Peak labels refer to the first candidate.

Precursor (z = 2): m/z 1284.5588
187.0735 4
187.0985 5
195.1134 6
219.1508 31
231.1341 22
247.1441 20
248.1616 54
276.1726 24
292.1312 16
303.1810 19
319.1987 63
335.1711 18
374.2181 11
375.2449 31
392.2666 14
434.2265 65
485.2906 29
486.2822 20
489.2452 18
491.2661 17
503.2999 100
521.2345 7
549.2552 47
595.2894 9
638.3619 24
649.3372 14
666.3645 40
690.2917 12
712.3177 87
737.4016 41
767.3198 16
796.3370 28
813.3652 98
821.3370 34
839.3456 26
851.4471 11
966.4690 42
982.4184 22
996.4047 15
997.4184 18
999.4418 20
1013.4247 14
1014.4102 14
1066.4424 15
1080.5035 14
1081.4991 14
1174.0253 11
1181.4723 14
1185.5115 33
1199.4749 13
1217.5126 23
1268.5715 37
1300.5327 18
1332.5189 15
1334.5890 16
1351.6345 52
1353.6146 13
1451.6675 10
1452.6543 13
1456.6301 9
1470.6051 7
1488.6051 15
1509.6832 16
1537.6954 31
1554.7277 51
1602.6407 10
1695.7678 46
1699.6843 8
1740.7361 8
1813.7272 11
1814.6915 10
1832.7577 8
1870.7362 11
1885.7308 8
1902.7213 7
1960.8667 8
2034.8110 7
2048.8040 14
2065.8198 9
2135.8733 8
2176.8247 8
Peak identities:
- y2, 248.1616
- y3, 319.1987
- y4, 434.2265
- y5, 549.2552
- y6, 712.3177
- y7, 813.3652
- y10, 1217.5126
- y11, 1332.5189
- y13, 1488.6051
- y14, 1602.6407
- y18, 2065.8198
- b2, 247.1441
- b3, 375.2449
- b4, 503.2999
- b5, 666.3645
- b6, 737.4016
- b7, 851.4471
- b8, 966.4690
- b9, 1080.5035
- b12, 1351.6345
- b14, 1537.6954
- y2-NH3, 231.1341
- y7-NH3, 796.3370
- y8-H2O, 1013.4247
- y8-NH3, 1014.4102
- y10-H2O, 1199.4749
- y13-H2O, 1470.6051
- y15-H2O, 1699.6843
- y16-H2O, 1813.7272
- y16-NH3, 1814.6915
- y17-NH3, 1885.7308
- y18-NH3, 2048.8040
- b4-H2O, 485.2906
- b5-NH3, 649.3372
- b12-NH3, 1334.5890
- a2, 219.1508
- int GE, 187.0735
- int FK, 276.1726
- int QY, 292.1312
- int KQYA, 491.2661
- b9 13C, 1081.4991
Sequence: VFKQYANDNGVDGEW[Dioxidation]TYDDATK
Assignment confidence: 90%
Theoretical neutral mass: 2567.1088 Da; Matched intensity: 64%; Backbone bonds with an ion: 17 of 21; Protein's organism: Streptococcus sp.

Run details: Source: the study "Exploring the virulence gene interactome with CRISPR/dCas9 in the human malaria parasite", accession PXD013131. The biological material was derived from Plasmodium falciparum 3D7. Conditions of this sample: strain: 3D7. Protease used: trypsin. Fragmentation: HCD; instrument: Q Exactive HF-X.